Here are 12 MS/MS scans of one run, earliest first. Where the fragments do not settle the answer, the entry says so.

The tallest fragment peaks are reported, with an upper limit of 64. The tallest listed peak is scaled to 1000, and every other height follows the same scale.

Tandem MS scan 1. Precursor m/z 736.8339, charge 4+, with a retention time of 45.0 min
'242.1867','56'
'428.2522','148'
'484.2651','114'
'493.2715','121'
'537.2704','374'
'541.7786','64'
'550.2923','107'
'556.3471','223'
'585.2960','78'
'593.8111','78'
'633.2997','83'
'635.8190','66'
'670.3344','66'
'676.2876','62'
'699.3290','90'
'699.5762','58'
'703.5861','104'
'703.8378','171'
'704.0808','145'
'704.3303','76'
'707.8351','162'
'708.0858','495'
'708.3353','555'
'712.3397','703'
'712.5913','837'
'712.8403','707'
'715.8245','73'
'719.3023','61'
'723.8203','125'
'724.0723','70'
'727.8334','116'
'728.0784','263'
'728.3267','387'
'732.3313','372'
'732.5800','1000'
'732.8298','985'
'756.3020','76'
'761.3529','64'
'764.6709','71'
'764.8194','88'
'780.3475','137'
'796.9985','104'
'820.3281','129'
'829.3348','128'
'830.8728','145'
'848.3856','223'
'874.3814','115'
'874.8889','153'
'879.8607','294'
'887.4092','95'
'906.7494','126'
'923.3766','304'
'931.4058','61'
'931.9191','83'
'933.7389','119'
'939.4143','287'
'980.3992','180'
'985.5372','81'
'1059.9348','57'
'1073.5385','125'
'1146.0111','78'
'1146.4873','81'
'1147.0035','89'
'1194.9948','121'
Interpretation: KGEIKPSSGTNSTEC[+57.0215]QS[+79.9663]PKSQSNAADR
Match probability: 85%
Other candidates: anything else (15%)
Backbone bonds with an ion: 12 of 26
Identified fragments: 633.2997 [y6]; 761.3529 [y7]; 848.3856 [y8]; 1073.5385 [y10]; 537.2704 [y10^2+]; 764.8194 [y13^2+]; 829.3348 [y14^2+]; 879.8607 [y15^2+]; 923.3766 [y16^2+]; 980.3992 [y17^2+]; 1194.9948 [y22^2+]; 796.9985 [y22^3+]; 939.4143 [y26^3+]; 428.2522 [b4]; 556.3471 [b5]; 985.5372 [b10]; 493.2715 [b10^2+]; 550.2923 [b11^2+]; 593.8111 [b12^2+]; 676.2876 [y12-NH3^2+]; 715.8245 [y13-H3PO4^2+]; 756.3020 [y13-NH3^2+]; 820.3281 [y14-H2O^2+]; 830.8728 [y15-H3PO4^2+]; 874.3814 [y16-H3PO4^2+]; 931.4058 [y17-H3PO4^2+]; 1146.0111 [y22-H3PO4^2+]; 484.2651 [b10-H2O^2+]; 541.7786 [b11-NH3^2+]; 585.2960 [b12-NH3^2+]; 635.8190 [b13-NH3^2+]; 780.3475 [b15-NH3^2+]; 887.4092 [b17-H3PO4^2+]; 712.3397 [parent-H3PO4^4+]; 732.3313 [parent-H2O^4+]; 732.5800 [parent-NH3^4+]; 242.1867 [IK internal]; 712.5913 [parent-H3PO4^4+ isotope]; 712.8403 [parent-H3PO4^4+ 2nd isotope]; 732.8298 [parent-NH3^4+ isotope]; 874.8889 [y16-H3PO4^2+ isotope]

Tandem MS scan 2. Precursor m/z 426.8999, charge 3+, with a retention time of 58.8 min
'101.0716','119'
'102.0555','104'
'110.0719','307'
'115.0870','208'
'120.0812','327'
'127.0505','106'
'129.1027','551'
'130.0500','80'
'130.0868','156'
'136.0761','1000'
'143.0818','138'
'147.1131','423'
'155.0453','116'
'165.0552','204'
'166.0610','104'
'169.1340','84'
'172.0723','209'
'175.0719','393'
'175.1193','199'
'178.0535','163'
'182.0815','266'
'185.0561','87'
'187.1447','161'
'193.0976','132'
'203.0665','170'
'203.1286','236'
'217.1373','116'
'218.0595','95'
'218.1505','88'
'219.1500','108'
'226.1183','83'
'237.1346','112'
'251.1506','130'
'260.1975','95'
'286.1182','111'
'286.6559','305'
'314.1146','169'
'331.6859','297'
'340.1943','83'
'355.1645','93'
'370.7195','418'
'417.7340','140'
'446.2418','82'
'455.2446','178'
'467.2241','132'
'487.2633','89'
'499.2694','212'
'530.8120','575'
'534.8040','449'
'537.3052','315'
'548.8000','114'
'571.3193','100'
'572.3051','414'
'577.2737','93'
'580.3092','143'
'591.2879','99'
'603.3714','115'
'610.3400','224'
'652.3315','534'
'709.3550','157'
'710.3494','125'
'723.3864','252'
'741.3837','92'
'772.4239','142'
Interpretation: GNVVHSLPQ[+0.9840]QAK
Match probability: 50%
Other candidates: GNVVHSLPQQ[+0.9840]AK (50%)
Too few site-determining ions to place the modification firmly.
Identified fragments under the best match: 147.1131 [y1]; 218.1505 [y2]; 572.3051 [y5]; 286.6559 [y5^2+]; 772.4239 [y7]; 455.2446 [y8^2+]; 172.0723 [b2]; 129.1027 [y1-H2O]; 130.0868 [y1-NH3]; 446.2418 [y8-H2O^2+]; 155.0453 [b2-NH3]; 577.2737 [b6-NH3]; 101.0716 [imm Q]; 110.0719 [imm H]

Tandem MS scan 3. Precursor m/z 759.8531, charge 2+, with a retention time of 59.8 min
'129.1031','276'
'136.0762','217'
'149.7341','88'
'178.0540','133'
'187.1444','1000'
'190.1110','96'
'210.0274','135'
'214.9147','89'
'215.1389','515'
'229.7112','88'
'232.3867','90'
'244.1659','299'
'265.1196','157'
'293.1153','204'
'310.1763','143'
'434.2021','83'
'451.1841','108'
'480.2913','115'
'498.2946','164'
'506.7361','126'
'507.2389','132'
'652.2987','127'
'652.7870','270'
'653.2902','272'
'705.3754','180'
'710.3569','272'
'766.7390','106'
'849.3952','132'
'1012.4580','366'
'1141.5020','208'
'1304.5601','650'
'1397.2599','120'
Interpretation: TIYEYQESN[+0.9840]DKK
Match probability: 40%
Other candidates: TIYEYQ[+0.9840]ESNDKK (40%); anything else (20%)
Too few site-determining ions to place the modification firmly.
Identified fragments under the best match: 849.3952 [y7]; 1012.4580 [y8]; 506.7361 [y8^2+]; 1141.5020 [y9]; 1304.5601 [y10]; 652.7870 [y10^2+]; 215.1389 [b2]; 129.1031 [y1-H2O]; 652.2987 [b5-H2O]; 187.1444 [a2]; 265.1196 [YE-CO internal]; 293.1153 [YE internal]; 136.0762 [imm Y]; 507.2389 [y8^2+ isotope]; 653.2902 [y10^2+ isotope]

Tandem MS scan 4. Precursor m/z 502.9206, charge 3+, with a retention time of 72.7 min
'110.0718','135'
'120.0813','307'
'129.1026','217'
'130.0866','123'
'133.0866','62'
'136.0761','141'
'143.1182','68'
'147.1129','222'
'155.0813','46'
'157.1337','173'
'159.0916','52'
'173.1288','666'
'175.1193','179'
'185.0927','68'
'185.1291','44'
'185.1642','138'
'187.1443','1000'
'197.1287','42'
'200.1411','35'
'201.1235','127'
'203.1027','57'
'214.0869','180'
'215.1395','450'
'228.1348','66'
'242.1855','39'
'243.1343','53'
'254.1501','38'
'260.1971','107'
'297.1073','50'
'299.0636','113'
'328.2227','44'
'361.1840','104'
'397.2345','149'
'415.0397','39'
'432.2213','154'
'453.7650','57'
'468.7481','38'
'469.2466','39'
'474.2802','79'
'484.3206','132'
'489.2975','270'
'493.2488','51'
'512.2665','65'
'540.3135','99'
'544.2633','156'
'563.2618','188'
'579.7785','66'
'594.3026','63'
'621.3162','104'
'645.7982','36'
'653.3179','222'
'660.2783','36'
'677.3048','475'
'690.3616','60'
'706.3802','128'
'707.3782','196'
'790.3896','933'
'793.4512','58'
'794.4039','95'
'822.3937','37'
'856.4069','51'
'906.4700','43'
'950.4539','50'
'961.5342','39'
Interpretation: SLFAHQDSIM[+15.9949]NVK via the M+1 peak
Match probability: 99%
Other candidates: none found
Backbone bonds with an ion: 7 of 12
Identified fragments: 147.1129 [y1]; 707.3782 [y6]; 822.3937 [y7]; 950.4539 [y8]; 544.2633 [y9^2+]; 579.7785 [y10^2+]; 653.3179 [y11^2+]; 201.1235 [b2]; 129.1026 [y1-H2O]; 130.0866 [y1-NH3]; 690.3616 [y6-NH3]; 512.2665 [y9-CH4SO^2+]; 621.3162 [y11-CH4SO^2+]; 173.1288 [a2]; 110.0718 [imm H]; 120.0813 [imm F]

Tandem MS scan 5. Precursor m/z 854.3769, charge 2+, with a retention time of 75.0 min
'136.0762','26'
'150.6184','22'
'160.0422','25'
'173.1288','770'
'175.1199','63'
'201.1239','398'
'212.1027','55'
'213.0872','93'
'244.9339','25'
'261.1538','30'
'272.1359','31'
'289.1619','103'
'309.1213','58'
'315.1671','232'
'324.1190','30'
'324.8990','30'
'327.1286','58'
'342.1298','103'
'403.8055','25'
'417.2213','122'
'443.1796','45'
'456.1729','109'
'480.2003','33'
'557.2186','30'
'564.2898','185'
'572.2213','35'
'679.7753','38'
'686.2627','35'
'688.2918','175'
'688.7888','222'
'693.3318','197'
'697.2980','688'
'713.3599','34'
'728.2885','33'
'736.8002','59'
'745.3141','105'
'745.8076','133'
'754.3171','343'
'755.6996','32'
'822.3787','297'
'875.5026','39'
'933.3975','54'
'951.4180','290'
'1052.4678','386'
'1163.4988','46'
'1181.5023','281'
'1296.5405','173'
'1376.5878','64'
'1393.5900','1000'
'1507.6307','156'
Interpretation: SINPDETEEEFQNR
Match probability: 99%
Other candidates: none found
Backbone bonds with an ion: 12 of 13 | Peptide ends: one end was not made by the enzyme
Identified fragments: 175.1199 [y1]; 289.1619 [y2]; 417.2213 [y3]; 564.2898 [y4]; 693.3318 [y5]; 822.3787 [y6]; 951.4180 [y7]; 1052.4678 [y8]; 1181.5023 [y9]; 1296.5405 [y10]; 1393.5900 [y11]; 697.2980 [y11^2+]; 1507.6307 [y12]; 754.3171 [y12^2+]; 201.1239 [b2]; 315.1671 [b3]; 272.1359 [y2-NH3]; 1163.4988 [y9-H2O]; 688.2918 [y11-H2O^2+]; 688.7888 [y11-NH3^2+]; 745.3141 [y12-H2O^2+]; 745.8076 [y12-NH3^2+]; 173.1288 [a2]; 212.1027 [NP internal]; 213.0872 [PD internal]; 324.1190 [PDE-H2O internal]; 327.1286 [NPD internal]; 342.1298 [PDE internal]; 443.1796 [PDET internal]; 456.1729 [NPDE internal]; 572.2213 [PDETE internal]

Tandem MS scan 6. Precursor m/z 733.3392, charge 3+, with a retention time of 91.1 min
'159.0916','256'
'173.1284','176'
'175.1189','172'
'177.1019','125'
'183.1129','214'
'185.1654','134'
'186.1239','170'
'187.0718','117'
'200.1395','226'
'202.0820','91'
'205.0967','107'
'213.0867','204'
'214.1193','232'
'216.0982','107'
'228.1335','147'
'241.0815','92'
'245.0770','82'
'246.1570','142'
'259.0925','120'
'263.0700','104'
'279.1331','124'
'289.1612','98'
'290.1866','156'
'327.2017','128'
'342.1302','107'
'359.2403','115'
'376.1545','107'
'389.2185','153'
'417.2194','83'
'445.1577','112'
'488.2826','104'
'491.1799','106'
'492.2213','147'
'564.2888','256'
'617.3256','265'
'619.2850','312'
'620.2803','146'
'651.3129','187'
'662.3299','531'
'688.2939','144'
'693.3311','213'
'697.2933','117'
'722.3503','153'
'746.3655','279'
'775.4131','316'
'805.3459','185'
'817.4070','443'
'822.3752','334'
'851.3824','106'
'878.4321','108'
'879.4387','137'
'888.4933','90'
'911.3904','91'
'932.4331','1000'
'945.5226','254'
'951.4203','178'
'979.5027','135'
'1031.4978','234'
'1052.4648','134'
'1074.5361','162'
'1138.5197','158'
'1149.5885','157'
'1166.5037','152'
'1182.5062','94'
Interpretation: LVM[+15.9949]QYAEEDAVDAEEEIAR via the M+1 peak
Match probability: 99%
Other candidates: none found
Backbone bonds with an ion: 11 of 18
Identified fragments: 175.1189 [y1]; 246.1570 [y2]; 359.2403 [y3]; 488.2826 [y4]; 617.3256 [y5]; 746.3655 [y6]; 817.4070 [y7]; 932.4331 [y8]; 1031.4978 [y9]; 651.3129 [b5]; 722.3503 [b6]; 1166.5037 [b10]; 185.1654 [a2]; 445.1577 [AEED internal]

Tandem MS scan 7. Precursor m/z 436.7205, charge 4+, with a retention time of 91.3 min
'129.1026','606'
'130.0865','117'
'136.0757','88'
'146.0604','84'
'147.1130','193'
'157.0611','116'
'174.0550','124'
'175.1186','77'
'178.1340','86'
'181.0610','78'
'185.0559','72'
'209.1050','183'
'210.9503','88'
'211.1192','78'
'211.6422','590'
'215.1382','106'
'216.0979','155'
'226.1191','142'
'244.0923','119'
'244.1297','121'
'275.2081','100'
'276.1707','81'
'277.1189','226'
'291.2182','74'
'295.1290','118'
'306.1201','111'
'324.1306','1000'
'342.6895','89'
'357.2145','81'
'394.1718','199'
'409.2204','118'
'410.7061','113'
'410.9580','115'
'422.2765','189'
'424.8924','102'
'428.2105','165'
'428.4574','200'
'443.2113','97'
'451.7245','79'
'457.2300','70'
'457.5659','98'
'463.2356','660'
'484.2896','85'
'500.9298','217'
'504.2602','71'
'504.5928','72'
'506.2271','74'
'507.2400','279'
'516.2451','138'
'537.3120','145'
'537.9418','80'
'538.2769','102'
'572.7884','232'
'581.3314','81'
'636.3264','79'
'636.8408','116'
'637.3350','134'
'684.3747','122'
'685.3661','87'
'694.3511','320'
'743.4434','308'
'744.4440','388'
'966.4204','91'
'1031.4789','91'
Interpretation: NEIDKIEW[+31.9898]FDFKK
Match probability: 90%
Other candidates: none found
Backbone bonds with an ion: 10 of 12
Identified fragments: 147.1130 [y1]; 275.2081 [y2]; 422.2765 [y3]; 211.6422 [y3^2+]; 684.3747 [y5]; 342.6895 [y5^2+]; 451.7245 [y6^2+]; 1031.4789 [y7]; 516.2451 [y7^2+]; 572.7884 [y8^2+]; 636.8408 [y9^2+]; 424.8924 [y9^3+]; 694.3511 [y10^2+]; 463.2356 [y10^3+]; 500.9298 [y11^3+]; 244.0923 [b2]; 129.1026 [y1-H2O]; 130.0865 [y1-NH3]; 443.2113 [y6-NH3^2+]; 507.2400 [y7-H2O^2+]; 216.0979 [a2]; 357.2145 [IDK internal]

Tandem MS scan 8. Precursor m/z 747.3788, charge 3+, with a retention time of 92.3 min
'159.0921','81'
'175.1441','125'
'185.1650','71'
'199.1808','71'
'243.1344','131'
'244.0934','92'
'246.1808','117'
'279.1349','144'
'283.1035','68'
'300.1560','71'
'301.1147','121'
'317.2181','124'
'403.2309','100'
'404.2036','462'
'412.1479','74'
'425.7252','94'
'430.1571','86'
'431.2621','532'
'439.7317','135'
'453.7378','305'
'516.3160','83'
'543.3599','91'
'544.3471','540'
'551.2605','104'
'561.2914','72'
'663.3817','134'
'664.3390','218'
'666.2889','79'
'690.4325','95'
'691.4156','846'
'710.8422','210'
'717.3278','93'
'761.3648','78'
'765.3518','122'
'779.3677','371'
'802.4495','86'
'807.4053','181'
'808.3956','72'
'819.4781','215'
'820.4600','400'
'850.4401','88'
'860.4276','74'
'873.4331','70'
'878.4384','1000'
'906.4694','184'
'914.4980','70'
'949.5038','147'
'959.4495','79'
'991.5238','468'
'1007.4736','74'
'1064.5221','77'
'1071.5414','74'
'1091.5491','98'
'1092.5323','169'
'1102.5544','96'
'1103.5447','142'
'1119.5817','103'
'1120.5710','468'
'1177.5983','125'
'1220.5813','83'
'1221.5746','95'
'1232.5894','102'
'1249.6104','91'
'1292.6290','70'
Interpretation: unidentified

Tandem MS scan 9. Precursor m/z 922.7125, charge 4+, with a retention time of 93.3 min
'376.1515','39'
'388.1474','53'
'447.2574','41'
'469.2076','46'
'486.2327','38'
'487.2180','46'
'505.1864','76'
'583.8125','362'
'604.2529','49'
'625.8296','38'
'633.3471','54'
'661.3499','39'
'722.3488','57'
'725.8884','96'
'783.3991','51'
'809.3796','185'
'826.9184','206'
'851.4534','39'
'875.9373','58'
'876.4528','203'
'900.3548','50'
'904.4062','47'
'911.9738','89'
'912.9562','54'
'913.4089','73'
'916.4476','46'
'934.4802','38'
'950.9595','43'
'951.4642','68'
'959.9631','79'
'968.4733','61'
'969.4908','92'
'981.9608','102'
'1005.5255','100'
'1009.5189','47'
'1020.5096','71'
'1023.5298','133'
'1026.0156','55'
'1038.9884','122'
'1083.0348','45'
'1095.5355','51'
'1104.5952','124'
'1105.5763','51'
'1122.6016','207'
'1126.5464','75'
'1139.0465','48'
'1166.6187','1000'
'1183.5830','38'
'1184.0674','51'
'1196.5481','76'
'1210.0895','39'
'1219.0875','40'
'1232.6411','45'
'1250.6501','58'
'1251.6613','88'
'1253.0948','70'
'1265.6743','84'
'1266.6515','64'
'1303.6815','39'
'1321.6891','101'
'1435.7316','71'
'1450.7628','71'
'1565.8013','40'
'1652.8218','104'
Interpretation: ELLNMLHTAVQANSNNNAVSN[+0.9840]GQVPSSQELQHLK via the M+1 peak
Match probability: 90%
Other candidates: none found
Backbone bonds with an ion: 16 of 33
Identified fragments: 1166.6187 [y10]; 583.8125 [y10^2+]; 1265.6743 [y11]; 633.3471 [y11^2+]; 1450.7628 [y13]; 725.8884 [y13^2+]; 1565.8013 [y14]; 783.3991 [y14^2+]; 1652.8218 [y15]; 826.9184 [y15^2+]; 876.4528 [y16^2+]; 911.9738 [y17^2+]; 1026.0156 [y19^2+]; 1083.0348 [y20^2+]; 722.3488 [y20^3+]; 1126.5464 [y21^2+]; 1183.5830 [y22^2+]; 1219.0875 [y23^2+]; 851.4534 [b7]; 1023.5298 [b9]; 1122.6016 [b10]; 1250.6501 [b11]; 625.8296 [b11^2+]; 1321.6891 [b12]; 661.3499 [b12^2+]; 1435.7316 [b13]; 875.9373 [b16^2+]; 968.4733 [b18^2+]; 1210.0895 [y23-H2O^2+]; 934.4802 [b8-H2O]; 1005.5255 [b9-H2O]; 1104.5952 [b10-H2O]; 1105.5763 [b10-NH3]; 1232.6411 [b11-H2O]; 1303.6815 [b12-H2O]; 959.9631 [b18-NH3^2+]; 1139.0465 [b22-NH3^2+]; 388.1474 [SN[+0.9840]GQ internal]; 1251.6613 [b11 isotope]

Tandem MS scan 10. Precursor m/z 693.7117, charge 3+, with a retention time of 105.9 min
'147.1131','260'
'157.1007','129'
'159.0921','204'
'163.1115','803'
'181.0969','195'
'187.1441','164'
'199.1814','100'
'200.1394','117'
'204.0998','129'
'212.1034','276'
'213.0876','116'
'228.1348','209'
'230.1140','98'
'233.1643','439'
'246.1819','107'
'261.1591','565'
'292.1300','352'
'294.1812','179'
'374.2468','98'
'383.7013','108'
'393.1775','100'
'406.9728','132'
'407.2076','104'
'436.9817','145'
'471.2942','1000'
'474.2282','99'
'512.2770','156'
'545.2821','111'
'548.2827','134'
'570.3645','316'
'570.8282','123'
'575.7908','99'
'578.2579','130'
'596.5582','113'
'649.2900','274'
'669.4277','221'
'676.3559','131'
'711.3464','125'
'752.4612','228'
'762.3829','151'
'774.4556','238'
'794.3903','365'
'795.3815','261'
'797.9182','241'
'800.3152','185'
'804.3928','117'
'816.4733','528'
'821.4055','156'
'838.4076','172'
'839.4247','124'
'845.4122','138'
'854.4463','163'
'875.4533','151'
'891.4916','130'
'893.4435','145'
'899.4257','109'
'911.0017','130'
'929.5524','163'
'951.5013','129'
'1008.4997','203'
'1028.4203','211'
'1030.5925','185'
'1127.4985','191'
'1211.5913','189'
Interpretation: YQTVDTLVQTLM[+15.9949]VVPGGLK via the M+1 peak
Match probability: 95%
Other candidates: none found
Backbone bonds with an ion: 10 of 18
Identified fragments: 147.1131 [y1]; 471.2942 [y5]; 570.3645 [y6]; 669.4277 [y7]; 816.4733 [y8]; 929.5524 [y9]; 1030.5925 [y10]; 292.1300 [b2]; 393.1775 [b3]; 821.4055 [b7]; 570.8282 [y11-H2O^2+]; 212.1034 [PGG internal]; 228.1348 [GGL internal]

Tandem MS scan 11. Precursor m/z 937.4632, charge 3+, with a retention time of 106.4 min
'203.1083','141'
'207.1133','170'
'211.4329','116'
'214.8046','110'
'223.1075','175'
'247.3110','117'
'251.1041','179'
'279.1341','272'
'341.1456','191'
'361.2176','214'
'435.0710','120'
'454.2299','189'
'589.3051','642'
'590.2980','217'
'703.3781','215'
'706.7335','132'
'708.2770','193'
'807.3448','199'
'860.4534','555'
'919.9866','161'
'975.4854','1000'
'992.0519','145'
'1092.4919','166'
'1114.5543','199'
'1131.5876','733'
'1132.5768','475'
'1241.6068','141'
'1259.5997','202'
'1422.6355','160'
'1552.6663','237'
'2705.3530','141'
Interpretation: SYYGENTLYLLSFQGVN[+0.9840]GTLGGNSVR
Match probability: 60%
Other candidates: anything else (40%)
Identified fragments: 361.2176 [y3]; 589.3051 [y6]; 860.4534 [y9]; 975.4854 [y10]; 1131.5876 [y12]; 251.1041 [b2]; 1114.5543 [y12-NH3]; 1241.6068 [y13-H2O]; 2705.3530 [y25-H2O]; 223.1075 [a2]

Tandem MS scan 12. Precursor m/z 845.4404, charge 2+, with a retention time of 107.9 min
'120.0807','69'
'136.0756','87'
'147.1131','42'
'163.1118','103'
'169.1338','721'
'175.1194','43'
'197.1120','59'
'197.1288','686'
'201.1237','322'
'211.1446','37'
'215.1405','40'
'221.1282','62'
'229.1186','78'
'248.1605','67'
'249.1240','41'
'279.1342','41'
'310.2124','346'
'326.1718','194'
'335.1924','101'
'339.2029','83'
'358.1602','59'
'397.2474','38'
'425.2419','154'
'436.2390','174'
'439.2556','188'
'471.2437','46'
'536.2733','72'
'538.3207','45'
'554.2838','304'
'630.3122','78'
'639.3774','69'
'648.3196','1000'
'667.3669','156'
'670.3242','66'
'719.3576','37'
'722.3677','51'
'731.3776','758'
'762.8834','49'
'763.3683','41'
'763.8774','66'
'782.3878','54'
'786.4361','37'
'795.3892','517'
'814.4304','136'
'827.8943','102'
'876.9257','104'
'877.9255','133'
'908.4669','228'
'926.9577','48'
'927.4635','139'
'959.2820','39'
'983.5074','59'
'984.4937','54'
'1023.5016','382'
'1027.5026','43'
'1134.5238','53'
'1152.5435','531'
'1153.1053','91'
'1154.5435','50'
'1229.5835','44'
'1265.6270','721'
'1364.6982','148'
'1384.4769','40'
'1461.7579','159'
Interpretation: DIPVLEDLFPDTSTK
Match probability: 90%
Other candidates: none found
Backbone bonds with an ion: 12 of 14 | Peptide ends: one end was not made by the enzyme
Identified fragments: 147.1131 [y1]; 248.1605 [y2]; 335.1924 [y3]; 436.2390 [y4]; 648.3196 [y6]; 795.3892 [y7]; 908.4669 [y8]; 1023.5016 [y9]; 1152.5435 [y10]; 1265.6270 [y11]; 1364.6982 [y12]; 1461.7579 [y13]; 731.3776 [y13^2+]; 229.1186 [b2]; 326.1718 [b3]; 425.2419 [b4]; 538.3207 [b5]; 667.3669 [b6]; 782.3878 [b7]; 630.3122 [y6-H2O]; 1134.5238 [y10-H2O]; 722.3677 [y13-H2O^2+]; 201.1237 [a2]; 397.2474 [a4]; 169.1338 [PV-CO internal]; 197.1288 [PV internal]; 211.1446 [IP internal]; 310.2124 [IPV internal]; 358.1602 [LED internal]; 439.2556 [PVLE internal]; 471.2437 [LEDL internal]; 554.2838 [PVLED internal]; 120.0807 [imm F]

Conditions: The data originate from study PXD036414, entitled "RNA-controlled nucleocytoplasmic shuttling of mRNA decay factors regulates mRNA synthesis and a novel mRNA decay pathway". Sample from Saccharomyces cerevisiae. Sample details: treatment: anti-FLAG pull-down (bait Xrn1-FLAG); extract: SDS-PAGE in-gel tryptic digest. The digest was prepared with trypsin. MS2 spectra: HCD, acquired on Q Exactive.